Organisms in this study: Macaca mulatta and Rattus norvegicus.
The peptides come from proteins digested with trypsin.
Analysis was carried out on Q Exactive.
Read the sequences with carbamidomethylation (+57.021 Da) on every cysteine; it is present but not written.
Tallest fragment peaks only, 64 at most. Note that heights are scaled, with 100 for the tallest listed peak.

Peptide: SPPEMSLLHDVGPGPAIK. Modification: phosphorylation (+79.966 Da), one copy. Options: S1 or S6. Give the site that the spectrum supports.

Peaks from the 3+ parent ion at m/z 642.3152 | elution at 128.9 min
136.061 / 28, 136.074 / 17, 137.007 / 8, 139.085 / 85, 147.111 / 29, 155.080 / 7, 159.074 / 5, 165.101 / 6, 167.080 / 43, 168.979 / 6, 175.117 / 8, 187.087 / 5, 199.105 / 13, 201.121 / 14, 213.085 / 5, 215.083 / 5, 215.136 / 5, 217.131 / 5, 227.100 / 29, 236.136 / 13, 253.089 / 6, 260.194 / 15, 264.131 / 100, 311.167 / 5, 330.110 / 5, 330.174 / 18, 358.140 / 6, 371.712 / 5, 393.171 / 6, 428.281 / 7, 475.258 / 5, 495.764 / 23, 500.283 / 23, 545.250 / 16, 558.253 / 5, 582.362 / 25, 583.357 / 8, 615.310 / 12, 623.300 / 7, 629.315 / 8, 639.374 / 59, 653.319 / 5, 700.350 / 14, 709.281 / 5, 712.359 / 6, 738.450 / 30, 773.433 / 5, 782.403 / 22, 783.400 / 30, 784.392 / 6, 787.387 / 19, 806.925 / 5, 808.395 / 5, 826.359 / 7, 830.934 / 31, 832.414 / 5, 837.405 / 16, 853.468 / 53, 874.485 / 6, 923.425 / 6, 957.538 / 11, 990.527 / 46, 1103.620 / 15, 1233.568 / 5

The fragment evidence, y(15)²⁺ at 782.403 and y(16)²⁺ at 830.934, agrees with S1 but not with S6. Site = S1; peptide = S[Phospho]PPEMSLLHDVGPGPAIK.

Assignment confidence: confident, 99%
What each peak is: 147.111 [y(1)], 155.080 [internal-GP], 167.080 [b(2)-H3PO4], 199.105 [internal-PE-CO], 201.121 [internal-SL], 227.100 [internal-PE], 253.089 [internal-HD], 260.194 [y(2)], 264.131 [b(3)-H3PO4], 311.167 [internal-VGPG], 358.140 [internal-PEM], 393.171 [b(4)-H3PO4], 428.281 [y(4)], 495.764 [y(10)²⁺], 545.250 [b(10)-H3PO4²⁺], 558.253 [internal-PEMSL], 582.362 [y(6)], 623.300 [b(12)-H3PO4²⁺], 639.374 [y(7)], 738.450 [y(8)], 782.403 [y(15)²⁺], 830.934 [y(16)²⁺], 837.405 [b(8)-H3PO4], 853.468 [y(9)], 990.527 [y(10)], 1103.620 [y(11)]